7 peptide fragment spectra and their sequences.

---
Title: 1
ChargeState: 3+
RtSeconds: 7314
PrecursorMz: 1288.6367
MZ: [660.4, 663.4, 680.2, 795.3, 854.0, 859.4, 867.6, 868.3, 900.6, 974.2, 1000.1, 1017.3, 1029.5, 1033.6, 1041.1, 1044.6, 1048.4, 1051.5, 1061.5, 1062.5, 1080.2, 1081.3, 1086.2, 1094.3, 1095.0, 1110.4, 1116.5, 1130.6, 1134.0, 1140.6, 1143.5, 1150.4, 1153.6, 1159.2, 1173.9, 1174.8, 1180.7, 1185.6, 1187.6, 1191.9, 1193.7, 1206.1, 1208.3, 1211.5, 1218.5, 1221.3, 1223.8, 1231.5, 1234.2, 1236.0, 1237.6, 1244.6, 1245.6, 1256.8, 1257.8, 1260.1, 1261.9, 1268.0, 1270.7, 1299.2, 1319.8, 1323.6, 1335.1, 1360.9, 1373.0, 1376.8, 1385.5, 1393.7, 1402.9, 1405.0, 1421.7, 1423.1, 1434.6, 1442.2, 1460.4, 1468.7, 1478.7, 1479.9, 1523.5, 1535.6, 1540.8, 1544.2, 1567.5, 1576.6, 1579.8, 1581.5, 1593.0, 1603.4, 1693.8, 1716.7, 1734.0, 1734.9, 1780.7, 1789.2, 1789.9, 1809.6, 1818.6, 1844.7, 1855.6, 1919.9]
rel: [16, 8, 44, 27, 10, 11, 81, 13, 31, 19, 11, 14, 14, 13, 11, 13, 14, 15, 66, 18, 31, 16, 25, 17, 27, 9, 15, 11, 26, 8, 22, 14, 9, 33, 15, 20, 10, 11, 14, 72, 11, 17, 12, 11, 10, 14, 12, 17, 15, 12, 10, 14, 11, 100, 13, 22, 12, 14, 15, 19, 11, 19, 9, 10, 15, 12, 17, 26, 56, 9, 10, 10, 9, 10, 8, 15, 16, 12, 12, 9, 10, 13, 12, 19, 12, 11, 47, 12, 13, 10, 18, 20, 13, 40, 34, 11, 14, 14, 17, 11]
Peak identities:
680.2: y5
795.3: y6
1110.4: y8
1421.7: y11
1478.7: y12
1579.8: y13
1693.8: y14
1919.9: y16
1244.6: y19 2+
1567.5: y26 2+
660.4: b6
859.4: b9
1061.5: b11
1376.8: b14
1734.0: b15
867.6: b15 2+
1086.2: b19 2+
1270.7: b23 2+
1442.2: b26 2+
1593.0: b28 2+
1789.2: b31 2+ or y32 2+
1062.5: b11 isotope
1479.9: y12 isotope
1734.9: b15 isotope
Shortlist:
#1 [TMT6plex]-GSGTGAAGASDTTIK[TMT6plex]PNPENTGPTLEWDNYDLR [near certain]
Monoisotopic mass: 3862.9015 Da
Mass error: -3.4 ppm
Intensity explained: 30%

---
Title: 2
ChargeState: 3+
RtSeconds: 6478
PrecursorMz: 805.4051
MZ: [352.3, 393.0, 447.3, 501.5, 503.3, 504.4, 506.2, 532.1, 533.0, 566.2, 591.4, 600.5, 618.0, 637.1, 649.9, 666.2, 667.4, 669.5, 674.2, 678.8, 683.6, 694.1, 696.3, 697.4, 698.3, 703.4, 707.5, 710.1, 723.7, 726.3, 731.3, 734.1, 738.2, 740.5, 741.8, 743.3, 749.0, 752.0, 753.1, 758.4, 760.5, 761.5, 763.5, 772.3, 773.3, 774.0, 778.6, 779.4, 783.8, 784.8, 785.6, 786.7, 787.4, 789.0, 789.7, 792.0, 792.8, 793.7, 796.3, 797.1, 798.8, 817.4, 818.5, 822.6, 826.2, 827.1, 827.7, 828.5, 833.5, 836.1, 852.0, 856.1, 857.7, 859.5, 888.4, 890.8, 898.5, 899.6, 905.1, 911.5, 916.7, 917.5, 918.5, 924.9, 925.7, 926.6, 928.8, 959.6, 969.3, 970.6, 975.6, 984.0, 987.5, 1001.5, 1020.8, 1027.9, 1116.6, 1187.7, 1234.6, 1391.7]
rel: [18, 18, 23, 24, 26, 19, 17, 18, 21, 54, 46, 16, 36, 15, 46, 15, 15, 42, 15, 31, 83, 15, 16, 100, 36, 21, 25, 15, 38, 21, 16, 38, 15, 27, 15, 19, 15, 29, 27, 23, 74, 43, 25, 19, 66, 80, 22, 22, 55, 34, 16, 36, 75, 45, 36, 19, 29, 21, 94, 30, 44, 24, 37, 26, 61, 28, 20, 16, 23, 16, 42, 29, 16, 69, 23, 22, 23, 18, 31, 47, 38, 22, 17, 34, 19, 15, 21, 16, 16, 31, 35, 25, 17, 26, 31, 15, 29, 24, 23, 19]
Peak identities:
566.2: y4
703.4: y5
760.5: y6
888.4: y7
1001.5: y8
501.5: y8 2+
1116.6: y9
1187.7: y10
1391.7: y12
696.3: y12 2+
859.5: y15 2+
697.4: b4
649.9: b10 2+
707.5: b11 2+
924.9: b15 2+
698.3: b4 isotope
761.5: y6 isotope
Shortlist:
#1 [TMT6plex]-LGC[Carbamidomethyl]HPQTGFADIQGHPFFR [near certain]
Monoisotopic mass: 2413.1953 Da
Mass error: -0.7 ppm
Intensity explained: 22%
Protein's organism: Homo sapiens

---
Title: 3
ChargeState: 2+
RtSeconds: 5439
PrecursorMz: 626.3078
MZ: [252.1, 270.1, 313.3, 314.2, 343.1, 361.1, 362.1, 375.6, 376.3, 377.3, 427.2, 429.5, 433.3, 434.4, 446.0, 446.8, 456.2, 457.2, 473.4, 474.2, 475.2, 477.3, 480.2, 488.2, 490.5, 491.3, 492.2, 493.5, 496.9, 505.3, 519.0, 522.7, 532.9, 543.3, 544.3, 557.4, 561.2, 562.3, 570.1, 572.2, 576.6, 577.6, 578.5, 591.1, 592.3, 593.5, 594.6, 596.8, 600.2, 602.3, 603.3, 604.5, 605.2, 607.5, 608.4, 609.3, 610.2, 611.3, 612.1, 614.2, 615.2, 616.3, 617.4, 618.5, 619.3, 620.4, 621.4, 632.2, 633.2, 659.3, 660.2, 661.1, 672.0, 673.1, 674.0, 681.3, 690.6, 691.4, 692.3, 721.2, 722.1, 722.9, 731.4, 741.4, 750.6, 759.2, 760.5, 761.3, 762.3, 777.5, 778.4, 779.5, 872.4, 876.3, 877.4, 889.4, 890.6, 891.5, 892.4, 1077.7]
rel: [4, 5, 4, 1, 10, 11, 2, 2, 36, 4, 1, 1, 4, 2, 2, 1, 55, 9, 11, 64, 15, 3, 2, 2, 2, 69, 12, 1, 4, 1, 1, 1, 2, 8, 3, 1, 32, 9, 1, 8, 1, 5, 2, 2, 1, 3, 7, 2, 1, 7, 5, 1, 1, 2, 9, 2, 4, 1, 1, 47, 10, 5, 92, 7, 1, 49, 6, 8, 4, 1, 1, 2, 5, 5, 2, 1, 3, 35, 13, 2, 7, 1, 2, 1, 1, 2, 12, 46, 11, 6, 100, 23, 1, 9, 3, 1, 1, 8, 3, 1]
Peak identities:
376.3: y1
491.3: y2
620.4: y3
691.4: y4
778.4: y5
891.5: y6
496.9: y7 2+
361.1: b3
474.2: b4
561.2: b5
632.2: b6
761.3: b7
876.3: b8
602.3: y3-H2O
760.5: y5-H2O
343.1: b3-H2O
456.2: b4-H2O
543.3: b5-H2O
614.2: b6-H2O
617.4: p-H2O 2+
362.1: b3 isotope
377.3: y1 isotope
457.2: b4-H2O isotope
475.2: b4 isotope
492.2: y2 isotope
544.3: b5-H2O isotope
562.3: b5 isotope
615.2: b6-H2O isotope
621.4: y3 isotope
633.2: b6 isotope
692.3: y4 isotope
762.3: b7 isotope
779.5: y5 isotope
877.4: b8 isotope
892.4: y6 isotope
Shortlist:
#1 [Acetyl]-GC[Carbamidomethyl]TLSAEDK[TMT6plex] [near certain]
Monoisotopic mass: 1250.6016 Da
Mass error: -0.4 ppm
Intensity explained: 82%

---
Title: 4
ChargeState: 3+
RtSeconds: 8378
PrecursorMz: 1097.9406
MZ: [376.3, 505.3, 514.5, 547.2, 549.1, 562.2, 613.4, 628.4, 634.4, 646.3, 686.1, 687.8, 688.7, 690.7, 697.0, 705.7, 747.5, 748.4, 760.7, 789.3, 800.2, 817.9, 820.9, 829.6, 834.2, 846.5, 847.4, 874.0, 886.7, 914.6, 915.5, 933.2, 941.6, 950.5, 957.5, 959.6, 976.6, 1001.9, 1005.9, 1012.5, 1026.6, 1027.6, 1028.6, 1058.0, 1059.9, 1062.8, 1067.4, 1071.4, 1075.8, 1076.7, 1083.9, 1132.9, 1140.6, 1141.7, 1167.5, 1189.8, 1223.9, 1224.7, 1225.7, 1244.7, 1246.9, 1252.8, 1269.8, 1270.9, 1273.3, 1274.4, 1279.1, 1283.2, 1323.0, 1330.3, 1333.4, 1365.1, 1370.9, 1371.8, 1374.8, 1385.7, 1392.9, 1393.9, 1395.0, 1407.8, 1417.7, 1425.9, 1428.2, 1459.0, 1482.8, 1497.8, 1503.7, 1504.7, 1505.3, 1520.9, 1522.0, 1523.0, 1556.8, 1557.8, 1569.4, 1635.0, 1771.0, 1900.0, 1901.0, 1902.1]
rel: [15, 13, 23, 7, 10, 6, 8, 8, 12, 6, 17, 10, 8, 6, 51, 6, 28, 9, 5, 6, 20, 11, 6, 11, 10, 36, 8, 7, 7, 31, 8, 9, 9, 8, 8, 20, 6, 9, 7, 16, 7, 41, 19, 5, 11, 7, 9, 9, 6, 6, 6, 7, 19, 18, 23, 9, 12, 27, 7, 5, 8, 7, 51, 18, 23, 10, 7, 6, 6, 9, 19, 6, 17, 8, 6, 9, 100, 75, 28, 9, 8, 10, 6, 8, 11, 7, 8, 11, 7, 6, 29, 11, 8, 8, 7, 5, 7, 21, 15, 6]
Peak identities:
376.3: y1
505.3: y2
634.4: y3
747.5: y4
846.5: y5
959.6: y6
549.1: y7 2+
1224.7: y9
1392.9: y11
697.0: y11 2+
1635.0: y13
817.9: y13 2+
933.2: y15 2+
1012.5: y17 2+
1076.7: y18 2+
1189.8: y20 2+
1246.9: y21 2+
1425.9: y25 2+
628.4: b4
914.6: b7
1027.6: b8
514.5: b8 2+
1140.6: b9
1269.8: b10
1370.9: b11
686.1: b11 2+
1556.8: b13
1771.0: b15
1900.0: b16
950.5: b16 2+
1167.5: b21 2+
1223.9: b22 2+
1459.0: b26 2+
1374.8: y11-H2O
1504.7: y12-NH3
1252.8: b10-NH3
829.6: b14 2+ or y5-NH3
941.6: y6-H2O or b16-H2O 2+
1273.3: b23 2+ or y22-H2O 2+
748.4: y4 isotope
847.4: y5 isotope
915.5: b7 isotope
1028.6: b8 isotope
1225.7: y9 isotope
1270.9: b10 isotope
1371.8: b11 isotope
1393.9: y11 isotope
1557.8: b13 isotope
1901.0: b16 isotope
Shortlist:
#1 [TMT6plex]-VLGETANILETGETLEPAGAHLVLEEK[TMT6plex] [near certain]
Monoisotopic mass: 3290.8015 Da
Mass error: -0.5 ppm
Intensity explained: 67%
Protein's organism: Homo sapiens

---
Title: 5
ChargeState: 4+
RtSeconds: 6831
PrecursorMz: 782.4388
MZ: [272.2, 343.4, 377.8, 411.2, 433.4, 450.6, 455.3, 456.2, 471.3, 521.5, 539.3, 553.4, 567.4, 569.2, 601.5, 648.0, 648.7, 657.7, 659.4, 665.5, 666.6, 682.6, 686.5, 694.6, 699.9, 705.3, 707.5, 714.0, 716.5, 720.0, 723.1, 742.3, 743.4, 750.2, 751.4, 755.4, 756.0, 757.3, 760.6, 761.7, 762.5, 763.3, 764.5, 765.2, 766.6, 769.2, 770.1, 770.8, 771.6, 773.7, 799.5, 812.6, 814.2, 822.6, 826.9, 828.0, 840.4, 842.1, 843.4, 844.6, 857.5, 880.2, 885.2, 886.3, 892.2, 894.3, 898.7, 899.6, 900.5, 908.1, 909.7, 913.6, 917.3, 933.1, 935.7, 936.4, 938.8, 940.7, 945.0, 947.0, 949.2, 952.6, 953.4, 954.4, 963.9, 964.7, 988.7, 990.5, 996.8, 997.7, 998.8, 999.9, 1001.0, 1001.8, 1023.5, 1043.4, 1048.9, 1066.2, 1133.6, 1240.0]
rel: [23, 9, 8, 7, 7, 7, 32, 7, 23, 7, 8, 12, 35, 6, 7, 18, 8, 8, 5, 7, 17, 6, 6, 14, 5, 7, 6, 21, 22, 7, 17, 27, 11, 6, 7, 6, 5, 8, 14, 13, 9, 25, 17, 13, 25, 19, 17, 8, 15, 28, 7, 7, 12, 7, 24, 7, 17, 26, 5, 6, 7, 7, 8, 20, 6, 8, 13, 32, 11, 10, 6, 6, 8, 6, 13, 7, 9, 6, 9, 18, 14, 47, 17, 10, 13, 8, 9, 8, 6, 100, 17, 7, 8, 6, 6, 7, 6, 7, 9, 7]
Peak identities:
272.2: y2
840.4: y8
648.0: y10 2+
742.3: y12 2+
842.1: y14 2+
898.7: y15 2+
949.2: y16 2+
997.7: y17 2+
1066.2: y18 2+
886.3: y23 3+
343.4: b1
471.3: b2
665.5: b4
812.6: b5
899.6: b6
996.8: b7
1133.6: b8
567.4: b8 2+
666.6: b10 2+
723.1: b11 2+
763.3: b17 3+
952.6: b23 3+
814.2: b13-H2O 2+
908.1: b15-H2O 2+
900.5: b6 isotope
Shortlist:
#1 [TMT6plex]-LQPPFSPHPTLLSSTPK[TMT6plex]PPGTSEPR [near certain]
Monoisotopic mass: 3125.7279 Da
Mass error: -0.6 ppm
Intensity explained: 41%
Protein's organism: Homo sapiens

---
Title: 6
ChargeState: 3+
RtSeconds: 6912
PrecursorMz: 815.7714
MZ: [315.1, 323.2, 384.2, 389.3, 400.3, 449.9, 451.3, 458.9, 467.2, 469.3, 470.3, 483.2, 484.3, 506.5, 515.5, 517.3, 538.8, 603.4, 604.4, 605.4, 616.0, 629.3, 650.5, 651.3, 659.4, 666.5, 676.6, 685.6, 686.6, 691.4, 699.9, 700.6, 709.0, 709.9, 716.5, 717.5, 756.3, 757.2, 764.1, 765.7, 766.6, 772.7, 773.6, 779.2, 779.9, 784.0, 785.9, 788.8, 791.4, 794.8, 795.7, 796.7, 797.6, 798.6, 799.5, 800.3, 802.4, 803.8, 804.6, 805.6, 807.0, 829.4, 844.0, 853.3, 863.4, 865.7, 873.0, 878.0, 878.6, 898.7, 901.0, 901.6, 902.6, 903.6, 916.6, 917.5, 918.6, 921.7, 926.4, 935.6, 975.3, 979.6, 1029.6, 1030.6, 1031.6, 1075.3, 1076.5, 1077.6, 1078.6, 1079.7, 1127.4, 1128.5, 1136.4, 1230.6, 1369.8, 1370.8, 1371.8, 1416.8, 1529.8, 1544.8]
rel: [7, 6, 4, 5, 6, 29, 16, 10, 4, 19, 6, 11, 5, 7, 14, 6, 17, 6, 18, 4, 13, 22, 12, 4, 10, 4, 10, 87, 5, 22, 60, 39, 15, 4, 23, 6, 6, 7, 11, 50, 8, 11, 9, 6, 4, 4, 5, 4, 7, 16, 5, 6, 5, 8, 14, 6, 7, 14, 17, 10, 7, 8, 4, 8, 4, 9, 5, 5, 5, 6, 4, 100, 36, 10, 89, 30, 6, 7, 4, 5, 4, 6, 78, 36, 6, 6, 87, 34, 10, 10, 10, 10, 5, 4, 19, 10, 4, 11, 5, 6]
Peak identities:
389.3: y3
517.3: y4
604.4: y5
691.4: y6
804.6: y7
901.6: y8
451.3: y8 2+
1029.6: y9
515.5: y9 2+
1369.8: y13
685.6: y13 2+
1529.8: y14
765.7: y14 2+
865.7: y16 2+
603.4: b4
716.5: b5
916.6: b7
458.9: b7 2+
1076.5: b8
538.8: b8 2+
1230.6: b10
616.0: b10 2+
659.4: b11 2+
1416.8: b12
709.0: b12 2+
1544.8: b13
878.0: b15 2+
1079.7: b19 2+
676.6: y13-H2O 2+
799.5: b6-H2O
650.5: b11-H2O 2+
699.9: b12-H2O 2+
764.1: b13-H2O 2+
1127.4: b20-H2O 2+
605.4: y5 isotope
717.5: b5 isotope
800.3: b6-H2O isotope
805.6: y7 isotope
902.6: y8 isotope
917.5: b7 isotope
1030.6: y9 isotope
1077.6: b8 isotope
1370.8: y13 isotope
Shortlist:
#1 [TMT6plex]-GSQTLTVC[Carbamidomethyl]PGSVQPLSSQTLR [near certain]
Monoisotopic mass: 2444.2896 Da
Mass error: +1.1 ppm
Intensity explained: 70%
Protein's organism: Homo sapiens

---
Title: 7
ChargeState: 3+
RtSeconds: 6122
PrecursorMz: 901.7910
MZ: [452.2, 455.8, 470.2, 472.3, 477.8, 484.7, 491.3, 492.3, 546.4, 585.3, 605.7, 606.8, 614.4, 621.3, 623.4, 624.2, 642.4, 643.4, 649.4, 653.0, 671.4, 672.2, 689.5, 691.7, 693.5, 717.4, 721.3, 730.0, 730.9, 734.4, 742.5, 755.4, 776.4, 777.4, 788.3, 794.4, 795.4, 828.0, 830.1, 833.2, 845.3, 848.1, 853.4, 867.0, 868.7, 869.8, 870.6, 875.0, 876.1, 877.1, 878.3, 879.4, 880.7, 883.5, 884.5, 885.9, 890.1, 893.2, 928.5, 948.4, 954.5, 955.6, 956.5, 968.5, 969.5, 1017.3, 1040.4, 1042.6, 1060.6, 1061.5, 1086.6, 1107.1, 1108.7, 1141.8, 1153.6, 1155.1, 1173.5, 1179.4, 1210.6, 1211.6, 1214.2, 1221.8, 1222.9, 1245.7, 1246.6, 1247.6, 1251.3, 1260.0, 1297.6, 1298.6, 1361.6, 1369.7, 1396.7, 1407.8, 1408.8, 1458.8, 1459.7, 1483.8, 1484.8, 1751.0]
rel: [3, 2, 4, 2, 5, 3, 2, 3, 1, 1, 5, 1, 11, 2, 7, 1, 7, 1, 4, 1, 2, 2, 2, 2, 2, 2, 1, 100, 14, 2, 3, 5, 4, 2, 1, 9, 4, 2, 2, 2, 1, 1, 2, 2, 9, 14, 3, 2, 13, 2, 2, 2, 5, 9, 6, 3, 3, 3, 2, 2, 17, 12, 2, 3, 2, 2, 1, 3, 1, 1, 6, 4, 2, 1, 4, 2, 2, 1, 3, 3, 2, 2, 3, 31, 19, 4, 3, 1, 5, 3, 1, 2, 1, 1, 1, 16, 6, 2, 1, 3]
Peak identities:
614.4: y6
671.4: y7
742.5: y8
968.5: y10
484.7: y10 2+
1458.8: y16
730.0: y16 2+
794.4: b6
1245.7: b11
868.7: b17 2+
776.4: b6-H2O
869.8: y19-H2O 2+ or y19-NH3 2+
777.4: b6-H2O isotope
795.4: b6 isotope
969.5: y10 isotope
1246.6: b11 isotope
1459.7: y16 isotope
Shortlist:
#1 [TMT6plex]-MSGTSTPGPSLPPPGAAPEAGPSAPSR [very likely]
Monoisotopic mass: 2702.3537 Da
Mass error: -0.9 ppm
Intensity explained: 48%
Protein's organism: Homo sapiens

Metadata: The sample originates from Homo sapiens. The peptides result from digestion with trypsin. The fragmentation method was CID, and the measurements were made on Orbitrap Fusion. Low-resolution MS/MS; allow 0.5 m/z on fragment masses.